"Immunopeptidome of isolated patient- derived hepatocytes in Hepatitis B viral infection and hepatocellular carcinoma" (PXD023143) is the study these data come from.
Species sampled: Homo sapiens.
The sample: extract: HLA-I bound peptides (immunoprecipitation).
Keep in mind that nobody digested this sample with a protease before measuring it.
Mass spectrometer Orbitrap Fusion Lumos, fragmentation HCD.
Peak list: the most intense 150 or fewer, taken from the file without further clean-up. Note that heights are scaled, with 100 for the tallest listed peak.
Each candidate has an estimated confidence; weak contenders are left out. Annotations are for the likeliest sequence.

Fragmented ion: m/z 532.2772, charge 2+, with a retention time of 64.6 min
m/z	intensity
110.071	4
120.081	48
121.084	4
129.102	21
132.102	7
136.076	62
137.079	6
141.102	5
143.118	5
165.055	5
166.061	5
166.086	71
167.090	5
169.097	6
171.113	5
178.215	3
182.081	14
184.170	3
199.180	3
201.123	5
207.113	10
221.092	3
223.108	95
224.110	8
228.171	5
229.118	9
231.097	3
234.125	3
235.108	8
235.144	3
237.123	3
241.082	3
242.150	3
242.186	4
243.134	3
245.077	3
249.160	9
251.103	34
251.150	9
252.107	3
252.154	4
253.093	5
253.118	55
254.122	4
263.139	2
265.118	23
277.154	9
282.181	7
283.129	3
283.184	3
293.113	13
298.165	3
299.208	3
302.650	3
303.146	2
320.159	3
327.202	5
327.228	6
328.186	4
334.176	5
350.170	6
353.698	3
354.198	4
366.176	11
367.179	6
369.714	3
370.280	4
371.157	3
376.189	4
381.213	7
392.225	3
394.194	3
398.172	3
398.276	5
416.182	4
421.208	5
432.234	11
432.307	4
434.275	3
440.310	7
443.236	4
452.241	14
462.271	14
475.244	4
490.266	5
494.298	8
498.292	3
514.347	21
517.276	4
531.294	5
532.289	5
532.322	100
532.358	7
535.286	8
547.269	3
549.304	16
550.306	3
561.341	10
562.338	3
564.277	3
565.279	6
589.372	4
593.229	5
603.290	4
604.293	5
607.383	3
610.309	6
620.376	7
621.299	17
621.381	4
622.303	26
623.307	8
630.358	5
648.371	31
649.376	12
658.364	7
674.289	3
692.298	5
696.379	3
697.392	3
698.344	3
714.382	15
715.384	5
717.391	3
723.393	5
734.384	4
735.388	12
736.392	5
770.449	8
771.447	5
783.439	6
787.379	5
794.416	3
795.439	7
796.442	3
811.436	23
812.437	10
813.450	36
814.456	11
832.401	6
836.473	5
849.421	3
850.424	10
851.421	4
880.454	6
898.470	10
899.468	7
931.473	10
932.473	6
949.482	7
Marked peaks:
166.086 → y1
253.118 → y2
416.182 → y3
714.382 → y6
813.450 → y7
251.103 → b2
350.170 → b3
535.286 → b5
648.371 → b6
811.436 → b7
898.470 → b8
235.108 → y2-18
398.172 → y3-18
795.439 → y7-18
517.276 → b5-18
630.358 → b6-18
880.454 → b8-18
223.108 → a2
620.376 → a6
783.439 → a7
143.118 → GI-28 internal
171.113 → GI internal
228.171 → VK internal
235.144 → YV-28 internal
249.160 → IY-28 internal
263.139 → YV internal
277.154 → IY internal
299.208 → KGI internal
334.176 → GIY internal
398.276 → VKGI internal
421.208 → GIYS internal
462.271 → KGIY internal
120.081 → immonium F
136.076 → immonium Y
121.084 → immonium F iso1
137.079 → immonium Y iso1
167.090 → y1 iso1
224.110 → a2 iso1
252.107 → b2 iso1
254.122 → y2 iso1
621.381 → a6 iso1
649.376 → b6 iso1
715.384 → y6 iso1
796.442 → y7-18 iso1
812.437 → b7 iso1
814.456 → y7 iso1
899.468 → b8 iso1
Potential peptides:
- SYVKGIYSF | 0.99
Modifications: none; Calculated mass: 1062.5386 Da; Mass error: +1.2 ppm; Explained intensity: 49%; Bond coverage: 6 of 8; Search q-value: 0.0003; From protein: Tetratricopeptide repeat protein 38 (TTC38, Q5R3I4); Position in protein: 180-188; Taxon: Homo sapiens; Measured neutral mass: 1062.540 Da; Residues the ladder does not order: S1-Y2, K4-G5